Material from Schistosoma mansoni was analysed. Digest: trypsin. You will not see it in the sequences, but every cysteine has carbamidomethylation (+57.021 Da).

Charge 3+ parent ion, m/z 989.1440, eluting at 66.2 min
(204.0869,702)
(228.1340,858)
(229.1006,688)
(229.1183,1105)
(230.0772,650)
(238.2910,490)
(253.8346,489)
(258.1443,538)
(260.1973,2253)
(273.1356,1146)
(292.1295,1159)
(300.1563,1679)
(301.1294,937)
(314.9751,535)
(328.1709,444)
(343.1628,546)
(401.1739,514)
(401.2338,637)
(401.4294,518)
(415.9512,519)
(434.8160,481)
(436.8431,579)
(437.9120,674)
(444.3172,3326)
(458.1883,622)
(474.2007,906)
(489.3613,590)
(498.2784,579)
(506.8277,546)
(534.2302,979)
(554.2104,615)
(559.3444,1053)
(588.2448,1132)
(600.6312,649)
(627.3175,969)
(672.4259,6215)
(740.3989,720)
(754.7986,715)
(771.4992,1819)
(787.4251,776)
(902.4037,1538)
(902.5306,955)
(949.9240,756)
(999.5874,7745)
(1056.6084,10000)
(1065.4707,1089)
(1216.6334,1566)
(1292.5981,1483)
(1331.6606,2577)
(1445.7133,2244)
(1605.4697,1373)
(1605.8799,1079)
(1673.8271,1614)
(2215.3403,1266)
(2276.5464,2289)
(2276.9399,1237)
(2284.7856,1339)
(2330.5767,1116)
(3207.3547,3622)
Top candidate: GEKPTM(+15.99)QNYQVDLNDCGPMVLDALIK
Confidence in the match: 99%
Elemental formula: C126H205N33O43S3 | Precursor error: +2.4 ppm | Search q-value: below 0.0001 | Source protein: Succinate dehydrogenase [ubiquinone] iron-sulfur subunit, mitochondrial (A0A5K4EI03) | Location: 15-40 | Precursor neutral mass: 2964.410 Da | Residues the ladder does not order: G1-N8, Q10-V11, D12-L13, A23-L24, I25-K26
Assigned peaks: 260.1973 = y2 +IK; 444.3172 = y4 +AL; 559.3444 = y5 +D; 672.4259 = y6 +L; 771.4992 = y7 +V; 902.5306 = y8 +M; 999.5874 = y9 +P; 1056.6084 = y10 +G; 1216.6334 = y11 +C; 1331.6606 = y12 +D; 1445.7133 = y13 +N; 1673.8271 = y15 +DL; 902.4037 = b8; 1065.4707 = b9 +Y; 1292.5981 = b11 +QV; 2276.9399 = b20-NH3; 228.1340 = internal QV; 229.1006 = internal PM; 229.1183 = internal DL; 230.0772 = internal ND; 258.1443 = internal EK; 292.1295 = internal YQ; 300.1563 = internal LDA; 328.1709 = internal PMV; 343.1628 = internal QVD; 458.1883 = internal DLND; 474.2007 = internal PTM(+15.99)Q; 534.2302 = internal QNYQ; 588.2448 = internal PTM(+15.99)QN; 627.3175 = internal PMVLDA